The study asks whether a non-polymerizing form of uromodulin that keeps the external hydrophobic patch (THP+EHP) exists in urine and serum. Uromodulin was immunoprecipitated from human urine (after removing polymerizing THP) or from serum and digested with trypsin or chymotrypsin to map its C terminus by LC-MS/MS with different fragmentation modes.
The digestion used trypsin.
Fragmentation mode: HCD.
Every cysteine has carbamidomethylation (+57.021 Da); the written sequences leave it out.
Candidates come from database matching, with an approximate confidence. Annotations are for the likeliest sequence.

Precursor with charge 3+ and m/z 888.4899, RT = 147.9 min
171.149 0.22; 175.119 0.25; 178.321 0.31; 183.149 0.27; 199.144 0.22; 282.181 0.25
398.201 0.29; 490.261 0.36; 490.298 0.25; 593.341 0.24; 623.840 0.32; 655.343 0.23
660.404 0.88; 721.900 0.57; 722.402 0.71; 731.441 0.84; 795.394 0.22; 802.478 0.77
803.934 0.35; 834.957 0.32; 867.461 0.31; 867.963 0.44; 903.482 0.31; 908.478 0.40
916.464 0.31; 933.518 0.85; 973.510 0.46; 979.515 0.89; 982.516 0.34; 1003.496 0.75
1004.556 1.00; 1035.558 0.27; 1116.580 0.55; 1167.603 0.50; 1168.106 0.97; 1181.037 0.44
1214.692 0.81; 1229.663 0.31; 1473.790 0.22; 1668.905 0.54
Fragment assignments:
y1 +R 175.119
y8 916.464
y9 +S 1003.496
y10 +I 1116.580
y11 +L 1229.663
y15 1668.905
y15²⁺ 834.957
b2 +VV 199.144
b7 655.343
a2 171.149
Possible identities:
1. VVADAQAIQVPTQLLISGSDFVVHR 90%
Modifications: none
Formula: C119H195N33O36
Share of listed intensity explained: 20%
Backbone bonds with an ion: 8 of 24
Stretches of unproven order: A3-A7, I8-V10, P11-L14, G18-H24
Looks chimeric with: REIMQHIAPLGPVYQAGTLSGNPLAMAAGLTTLR/4 at m/z 887.73, with y4 490.298, y6 660.404, y7 731.441, b6 795.394, y8 802.478, b7 908.478, y9 933.518, b8 979.515, y10 1004.556, y12 1214.692